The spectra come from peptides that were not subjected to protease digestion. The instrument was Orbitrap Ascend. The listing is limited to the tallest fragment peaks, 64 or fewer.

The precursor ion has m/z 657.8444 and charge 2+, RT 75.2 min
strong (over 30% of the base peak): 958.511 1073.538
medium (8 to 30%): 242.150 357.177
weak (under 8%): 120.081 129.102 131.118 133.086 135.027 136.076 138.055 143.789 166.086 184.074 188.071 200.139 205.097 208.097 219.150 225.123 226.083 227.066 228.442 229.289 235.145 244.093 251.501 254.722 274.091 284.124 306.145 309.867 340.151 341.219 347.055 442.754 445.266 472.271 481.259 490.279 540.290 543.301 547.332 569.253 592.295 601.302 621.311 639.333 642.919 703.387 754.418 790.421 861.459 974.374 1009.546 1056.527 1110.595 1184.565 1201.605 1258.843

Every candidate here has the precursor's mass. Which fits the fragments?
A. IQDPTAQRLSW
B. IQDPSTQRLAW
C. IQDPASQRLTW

IQDPASQRLTW (C).

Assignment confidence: 99%
Fragment assignments: 205.097 -> y1, 225.123 -> b2-NH3, 242.150 -> b2, 244.093 -> internal QD, 284.124 -> internal DPA, 306.145 -> y2, 340.151 -> b3-NH3, 357.177 -> b3, 540.290 -> internal PASQR, 592.295 -> y10-H2O^2, 601.302 -> y10^2, 703.387 -> y5, 790.421 -> y6, 861.459 -> y7, 958.511 -> y8, 1009.546 -> b9, 1073.538 -> y9, 1110.595 -> b10, 1184.565 -> y10-NH3, 1201.605 -> y10